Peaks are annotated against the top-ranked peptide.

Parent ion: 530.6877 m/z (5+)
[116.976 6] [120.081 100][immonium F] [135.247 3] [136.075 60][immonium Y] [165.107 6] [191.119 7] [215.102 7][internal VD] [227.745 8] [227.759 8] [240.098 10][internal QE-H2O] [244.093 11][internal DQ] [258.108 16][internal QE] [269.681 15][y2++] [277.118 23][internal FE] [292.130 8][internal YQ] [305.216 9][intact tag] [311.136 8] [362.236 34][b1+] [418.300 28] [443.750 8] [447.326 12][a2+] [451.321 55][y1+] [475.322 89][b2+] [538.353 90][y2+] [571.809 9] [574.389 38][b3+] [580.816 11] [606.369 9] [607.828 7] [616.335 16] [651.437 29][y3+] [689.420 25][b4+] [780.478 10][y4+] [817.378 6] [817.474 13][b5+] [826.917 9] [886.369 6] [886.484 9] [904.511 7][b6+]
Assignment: (+304.21)-GIVDQSQQAYQEAFEISK(+304.21) [0.99]
PTMs: a TMTpro tag on the N-terminus and a TMTpro tag on K18
Elemental formula: C105[13C]14H187N25[15N]4O38
Calculated mass: 2648.3943 Da
Mass error: +2.9 ppm
Cleavages seen: 10 of 17
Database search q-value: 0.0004
Species: Homo sapiens

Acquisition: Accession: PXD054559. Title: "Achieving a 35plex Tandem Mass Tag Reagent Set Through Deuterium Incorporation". This one is from Homo sapiens. Cell lysis in 8 M urea/EPPS, reduction (TCEP), alkylation (iodoacetamide), chloroform-methanol precipitation, Lys-C/trypsin digestion, TMTpro/TMTproD labelling with bridge channel, pooling, Sep-Pak desalting; Orbitrap Exploris 480 / Eclipse LC-MS/MS. The sample: material: cells. The protein sample was treated with trypsin for digestion. The spectra were recorded with HCD fragmentation.